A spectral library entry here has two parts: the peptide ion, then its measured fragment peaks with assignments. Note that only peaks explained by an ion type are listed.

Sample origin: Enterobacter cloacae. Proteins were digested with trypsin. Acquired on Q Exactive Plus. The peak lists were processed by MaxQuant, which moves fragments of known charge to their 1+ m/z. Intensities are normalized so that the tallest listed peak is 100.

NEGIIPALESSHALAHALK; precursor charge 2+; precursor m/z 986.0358
169.097 = 1 [int PA]
216.097 = 2 [a2]
226.081 = 2 [b2-H2O]
244.093 = 18 [b2]
284.088 = 1 [b3-NH3]
301.115 = 33 [b3]
331.235 = 1 [y3]
386.204 = 12 [a4]
396.189 = 2 [b4-H2O]
397.174 = 4 [b4-NH3]
411.228 = 1 [int PALE]
414.199 = 36 [b4]
499.293 = 2 [a5]
527.286 = 5 [b5]
539.333 = 1 [y5]
638.857 = 1 [y12 2+]
652.421 = 1 [y6]
713.895 = 3 [y14-H2O 2+]
722.902 = 18 [y14 2+]
860.513 = 2 [y8]
1034.580 = 4 [y10]
1276.712 = 4 [y12]
1444.793 = 100 [y14]
1557.880 = 18 [y15]
Confidence: 0.99